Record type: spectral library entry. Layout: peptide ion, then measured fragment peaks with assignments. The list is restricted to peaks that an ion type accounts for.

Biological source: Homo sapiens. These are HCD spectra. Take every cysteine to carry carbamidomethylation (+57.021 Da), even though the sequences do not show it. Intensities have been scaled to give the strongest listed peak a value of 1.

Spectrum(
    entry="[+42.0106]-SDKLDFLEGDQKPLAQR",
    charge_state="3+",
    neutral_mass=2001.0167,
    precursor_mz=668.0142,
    peaks=[(101.0717, 0.06, "imm. Q"), (102.0560, 0.04, "a1"), (120.0814, 0.25, "imm. F"), (175.1195, 0.17, "y1"), (235.1083, 0.06, "int DF-CO"), (244.1296, 0.10, "int DK"), (263.1030, 0.07, "int DF"), (292.6800, 0.08, "y5++"), (303.1773, 0.04, "y2"), (355.1601, 0.05, "b3-H2O"), (374.2151, 0.07, "y3"), (376.1885, 0.07, "int LDF"), (412.2472, 0.05, "y7-NH3++"), (468.2476, 0.08, "b4-H2O"), (486.2580, 0.09, "b4"), (487.3065, 0.05, "y4"), (506.7833, 0.06, "y9++"), (567.3348, 0.04, "y5-NH3"), (571.3050, 0.05, "y10++"), (584.3530, 1.00, "y5"), (601.2838, 0.10, "b5"), (627.8439, 0.04, "y11++"), (701.3828, 0.05, "y12++"), (712.4498, 0.10, "y6"), (748.3430, 0.06, "b6"), (758.8923, 0.08, "y13++"), (815.4401, 0.05, "y14++"), (823.4728, 0.04, "y7-NH3"), (840.5076, 0.07, "y7"), (861.4319, 0.04, "b7"), (1012.5583, 0.13, "y9"), (1141.5958, 0.09, "y10")]
)
Est. probability: 0.99

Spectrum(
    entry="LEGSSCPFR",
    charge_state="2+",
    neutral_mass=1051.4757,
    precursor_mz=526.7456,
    peaks=[(84.0450, 0.07, "imm. E-H2O"), (86.0970, 1.00, "imm. L/I"), (102.0554, 0.14, "imm. E"), (112.0873, 0.02, "imm. R-NH3"), (120.0813, 0.05, "imm. F"), (133.0431, 0.03, "imm. C(cam)"), (145.0608, 0.06, "int GS"), (175.1189, 0.10, "y1"), (215.1391, 0.50, "a2"), (243.1338, 0.25, "b2"), (300.1569, 0.03, "b3"), (402.2129, 0.05, "y3-NH3"), (419.2392, 0.15, "y3"), (579.2691, 0.04, "y4"), (666.3000, 0.09, "y5"), (753.3324, 0.06, "y6"), (810.3553, 0.67, "y7"), (921.3808, 0.04, "y8-H2O"), (939.3998, 0.17, "y8")]
)
Est. probability: 0.99

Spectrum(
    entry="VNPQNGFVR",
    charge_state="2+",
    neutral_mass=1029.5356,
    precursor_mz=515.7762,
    peaks=[(120.0814, 0.21, "imm. F"), (158.0926, 0.01, "y1-NH3"), (175.1195, 0.12, "y1"), (186.1242, 0.05, "a2"), (197.0925, 0.19, "b2-NH3"), (198.1234, 0.04, "int PQ-CO"), (214.1190, 0.41, "b2"), (226.1190, 0.20, "int PQ"), (274.1886, 0.04, "y2"), (340.1632, 0.04, "int NPQ"), (400.7068, 0.06, "y7-NH3++"), (409.2203, 0.59, "y7++"), (478.2791, 0.09, "y4"), (575.2952, 0.02, "y5-NH3"), (592.3218, 0.40, "y5"), (703.3569, 0.04, "y6-NH3"), (720.3777, 0.14, "y6"), (817.4333, 1.00, "y7")]
)
Est. probability: 0.99

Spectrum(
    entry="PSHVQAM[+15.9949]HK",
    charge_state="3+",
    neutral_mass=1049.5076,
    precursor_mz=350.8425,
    peaks=[(110.0716, 1.00, "imm. H"), (129.1022, 0.16, "y1-H2O"), (130.0861, 0.14, "y1-NH3"), (147.1128, 0.13, "y1"), (157.0974, 0.04, "a2"), (161.5794, 0.04, "b3++"), (197.1018, 0.06, "int SH-CO"), (207.0875, 0.04, "int SH-H2O"), (209.1394, 0.04, "int HV-CO"), (225.0982, 0.48, "int SH"), (237.1347, 0.04, "int HV"), (266.1612, 0.13, "y2-H2O"), (275.1430, 0.11, "b5++"), (284.1718, 0.17, "y2"), (304.1399, 0.31, "b3-H2O"), (322.1504, 0.31, "b3"), (324.1668, 0.14, "int SHV"), (329.5111, 0.07, "prec-CH4SO+++"), (367.2090, 0.04, "y3-CH4SO"), (375.1755, 0.03, "b7-H2O++"), (393.2231, 0.05, "a4"), (421.2183, 0.10, "b4"), (431.2065, 0.03, "y3"), (436.2296, 0.07, "int HVQA"), (438.2458, 0.18, "y4-CH4SO"), (445.2354, 0.12, "y8-CH4SO++"), (477.2339, 0.11, "y8++"), (502.2436, 0.12, "y4"), (531.2715, 0.07, "b5-H2O"), (549.2802, 0.17, "b5"), (566.3033, 0.04, "y5-CH4SO"), (613.2804, 0.08, "y5-NH3"), (630.3082, 0.08, "y5"), (665.3737, 0.14, "y6-CH4SO"), (729.3719, 0.09, "y6")]
)
Est. probability: 0.99